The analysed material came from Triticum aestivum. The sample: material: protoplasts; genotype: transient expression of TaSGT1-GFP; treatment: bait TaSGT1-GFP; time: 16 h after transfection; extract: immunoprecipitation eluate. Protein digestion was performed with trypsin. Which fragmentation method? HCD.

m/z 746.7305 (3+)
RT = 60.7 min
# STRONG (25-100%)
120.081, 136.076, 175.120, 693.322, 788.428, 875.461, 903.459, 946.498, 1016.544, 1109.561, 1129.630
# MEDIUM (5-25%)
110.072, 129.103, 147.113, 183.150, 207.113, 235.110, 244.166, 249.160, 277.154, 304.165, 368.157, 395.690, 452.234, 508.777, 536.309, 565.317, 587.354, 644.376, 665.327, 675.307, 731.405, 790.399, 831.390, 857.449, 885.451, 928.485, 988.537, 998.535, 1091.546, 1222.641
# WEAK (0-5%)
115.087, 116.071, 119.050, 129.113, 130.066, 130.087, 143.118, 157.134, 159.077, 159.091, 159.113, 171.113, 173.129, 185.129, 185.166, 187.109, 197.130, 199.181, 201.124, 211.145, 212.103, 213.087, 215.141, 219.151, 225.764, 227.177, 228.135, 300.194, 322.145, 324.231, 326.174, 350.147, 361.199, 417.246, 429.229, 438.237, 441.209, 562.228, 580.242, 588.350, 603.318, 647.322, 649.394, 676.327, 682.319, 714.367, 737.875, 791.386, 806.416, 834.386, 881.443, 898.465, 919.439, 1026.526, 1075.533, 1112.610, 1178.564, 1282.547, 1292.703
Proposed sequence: ETHPDLPLILYASGSGGLLER
Confidence in the match: 99%
Lower-ranked matches: none
Matched intensity: 81%
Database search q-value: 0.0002
Observed mass: 2237.170 Da
Order not shown by the fragments: E1-H3, P4-D5, G17-L18
Peak identities: 110.072 [imm(H)]; 129.113 [imm(R)]; 136.076 [imm(Y)]; 143.118 [internal GL-CO]; 159.077 [internal AS]; 171.113 [internal GL]; 175.120 [y1]; 183.150 [internal LP-CO]; 199.181 [internal LI-CO]; 207.113 [internal YA-CO]; 211.145 [internal LP]; 213.087 [b2-H2O]; 227.177 [internal LI]; 228.135 [internal GGL]; 235.110 [internal YA]; 249.160 [internal LY-CO]; 277.154 [internal LY]; 304.165 [y2]; 324.231 [internal LPL]; 326.174 [internal PDL]; 350.147 [b3-H2O]; 368.157 [b3]; 395.690 [b7^2]; 417.246 [y3]; 429.229 [y9-H2O^2]; 438.237 [y9^2]; 452.234 [b8^2]; 508.777 [b9^2]; 536.309 [internal PDLPL]; 562.228 [b5-H2O]; 565.317 [b10^2]; 580.242 [b5]; 587.354 [y5]; 603.318 [y12-NH3^2]; 644.376 [y6]; 649.394 [internal PDLPLI]; 665.327 [a6]; 675.307 [b6-H2O]; 693.322 [b6]; 731.405 [y7]; 788.428 [y8]; 857.449 [y9-H2O]; 875.461 [y9]; 885.451 [b8-H2O]; 903.459 [b8]; 928.485 [y10-H2O]; 946.498 [y10]; 998.535 [b9-H2O]; 1016.544 [b9]; 1091.546 [y11-H2O]; 1109.561 [y11]; 1129.630 [b10]; 1222.641 [y12]; 1292.703 [b11]